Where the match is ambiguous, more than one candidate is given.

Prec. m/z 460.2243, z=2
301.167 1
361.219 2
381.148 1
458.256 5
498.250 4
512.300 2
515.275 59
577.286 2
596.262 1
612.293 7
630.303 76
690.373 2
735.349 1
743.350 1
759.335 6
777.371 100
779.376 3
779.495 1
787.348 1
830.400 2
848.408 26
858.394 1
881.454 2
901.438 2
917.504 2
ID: AAFDGPWR
Conf.: 99%
PTMs: none
Formula: C43H58N12O11
Calculated mass: 918.4348 Da
Bonds covered: 5 of 7
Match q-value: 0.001
Measured neutral mass: 918.434 Da
Fragment ions: 777.371 y(6)+ | 630.303 y(5)+ | 515.275 y(4)+ | 848.408 y(7)+ | 612.293 y(5)-H2O+ | 458.256 y(3)+ | 498.250 y(4)-NH3+ | 830.400 y(7)-H2O+

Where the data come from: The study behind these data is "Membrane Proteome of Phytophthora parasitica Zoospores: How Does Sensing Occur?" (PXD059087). The specimen is from Phytophthora nicotianae. Sample details: material: zoospore flagella membrane fraction; time: zoospore stage; medium: V8 liquid medium, then 2% water agar for 7 days, zoospores released in water; extract: membrane-enriched (Mem-PER), SDS-PAGE gel band in-gel tryptic digest. Enzymatic digestion was performed using trypsin. Note that the instrument was timsTOF Pro.